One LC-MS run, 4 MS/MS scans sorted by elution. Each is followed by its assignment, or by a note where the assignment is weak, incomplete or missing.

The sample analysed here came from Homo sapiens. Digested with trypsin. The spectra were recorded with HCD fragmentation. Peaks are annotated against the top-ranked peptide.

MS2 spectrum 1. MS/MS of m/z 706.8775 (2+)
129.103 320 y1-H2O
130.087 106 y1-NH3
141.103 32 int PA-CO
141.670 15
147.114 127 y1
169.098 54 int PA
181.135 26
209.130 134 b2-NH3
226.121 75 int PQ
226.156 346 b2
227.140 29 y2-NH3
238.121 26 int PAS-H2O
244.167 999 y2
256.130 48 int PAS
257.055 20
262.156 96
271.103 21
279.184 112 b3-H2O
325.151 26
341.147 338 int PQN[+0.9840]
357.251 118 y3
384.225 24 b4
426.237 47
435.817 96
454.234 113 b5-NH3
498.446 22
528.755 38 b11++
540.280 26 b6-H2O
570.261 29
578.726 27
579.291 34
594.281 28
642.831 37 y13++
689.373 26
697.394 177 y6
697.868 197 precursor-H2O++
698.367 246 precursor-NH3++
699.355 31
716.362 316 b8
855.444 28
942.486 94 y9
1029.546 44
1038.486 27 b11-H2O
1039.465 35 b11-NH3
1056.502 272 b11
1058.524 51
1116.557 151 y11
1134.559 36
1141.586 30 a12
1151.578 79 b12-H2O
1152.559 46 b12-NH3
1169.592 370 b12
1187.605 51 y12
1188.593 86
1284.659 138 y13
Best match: KPASSSSAPQN[+0.9840]IPK
Chance of being right: 75%
Competing matches: KPASSSSAPQ[+0.9840]NIPK, 25%
Same sequence; the site is what is uncertain.

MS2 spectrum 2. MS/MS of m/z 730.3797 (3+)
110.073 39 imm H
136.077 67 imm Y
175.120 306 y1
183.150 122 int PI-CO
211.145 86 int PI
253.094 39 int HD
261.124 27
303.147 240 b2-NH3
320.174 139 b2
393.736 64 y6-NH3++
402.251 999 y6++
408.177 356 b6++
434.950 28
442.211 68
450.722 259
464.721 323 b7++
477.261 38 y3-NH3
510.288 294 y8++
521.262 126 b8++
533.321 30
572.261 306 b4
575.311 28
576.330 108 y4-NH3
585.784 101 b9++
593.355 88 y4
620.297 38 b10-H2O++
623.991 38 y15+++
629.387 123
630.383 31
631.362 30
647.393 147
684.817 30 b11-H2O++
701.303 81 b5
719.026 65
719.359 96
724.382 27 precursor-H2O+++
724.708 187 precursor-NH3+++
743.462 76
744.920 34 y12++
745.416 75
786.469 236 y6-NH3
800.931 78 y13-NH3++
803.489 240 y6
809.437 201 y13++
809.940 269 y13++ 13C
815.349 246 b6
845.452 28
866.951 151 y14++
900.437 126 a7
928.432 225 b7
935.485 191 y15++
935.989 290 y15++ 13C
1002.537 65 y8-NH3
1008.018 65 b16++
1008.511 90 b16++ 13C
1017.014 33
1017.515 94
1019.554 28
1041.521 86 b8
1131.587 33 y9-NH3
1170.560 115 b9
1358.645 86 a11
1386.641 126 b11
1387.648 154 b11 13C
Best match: YRHDENILESEPIVYRR
Chance of being right: 99%

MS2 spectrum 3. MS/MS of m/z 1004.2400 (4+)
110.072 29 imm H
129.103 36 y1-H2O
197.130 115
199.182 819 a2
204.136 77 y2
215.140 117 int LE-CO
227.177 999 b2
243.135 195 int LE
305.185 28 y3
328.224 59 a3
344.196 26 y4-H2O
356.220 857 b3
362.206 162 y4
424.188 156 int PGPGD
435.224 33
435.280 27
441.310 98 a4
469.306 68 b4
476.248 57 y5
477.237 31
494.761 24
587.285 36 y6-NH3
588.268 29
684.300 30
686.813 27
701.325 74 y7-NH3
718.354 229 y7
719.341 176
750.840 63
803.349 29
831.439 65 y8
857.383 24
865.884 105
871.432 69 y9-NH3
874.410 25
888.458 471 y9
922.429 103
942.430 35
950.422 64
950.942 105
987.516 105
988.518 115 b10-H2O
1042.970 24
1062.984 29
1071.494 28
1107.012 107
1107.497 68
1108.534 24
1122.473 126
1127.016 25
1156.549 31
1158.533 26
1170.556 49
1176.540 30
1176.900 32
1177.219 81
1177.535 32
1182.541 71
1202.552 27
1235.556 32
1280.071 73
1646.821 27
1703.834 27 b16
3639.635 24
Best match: ILEIPGPGDNQHFGDLHQTELGPSGAGC[+57.0215]QVGINQNGTGK with an M+1 precursor
Chance of being right: 65%
Competing matches: ILEIPGPGDNQHFGDLHQ[+0.9840]TELGPSGAGC[+57.0215]QVGINQNGTGK, 10%; ILEIPGPGDNQHFGDLHQTELGPSGAGC[+57.0215]Q[+0.9840]VGINQNGTGK, 10%; anything else, 15%

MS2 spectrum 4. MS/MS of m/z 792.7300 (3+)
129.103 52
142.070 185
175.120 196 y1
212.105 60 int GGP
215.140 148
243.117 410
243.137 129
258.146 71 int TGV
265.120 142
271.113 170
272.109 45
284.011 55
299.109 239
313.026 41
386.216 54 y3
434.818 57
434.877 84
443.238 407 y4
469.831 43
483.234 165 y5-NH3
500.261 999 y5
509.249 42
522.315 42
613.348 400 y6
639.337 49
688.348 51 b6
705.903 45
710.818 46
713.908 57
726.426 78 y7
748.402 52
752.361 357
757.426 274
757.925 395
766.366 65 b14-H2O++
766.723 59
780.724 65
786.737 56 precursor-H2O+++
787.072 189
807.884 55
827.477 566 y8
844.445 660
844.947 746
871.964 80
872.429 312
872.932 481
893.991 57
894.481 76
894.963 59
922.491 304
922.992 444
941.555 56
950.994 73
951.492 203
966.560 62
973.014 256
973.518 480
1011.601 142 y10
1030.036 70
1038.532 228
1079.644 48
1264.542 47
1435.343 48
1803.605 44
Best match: RLEMTGVC[+57.0215]ASQ[+0.9840]MALTLLGGPNR
Chance of being right: 50%
Competing matches: RLEMTGVC[+57.0215]ASQMALTLLGGPNR with an M+1 precursor, 40%
Either deamidation, or the instrument picked a heavier isotope.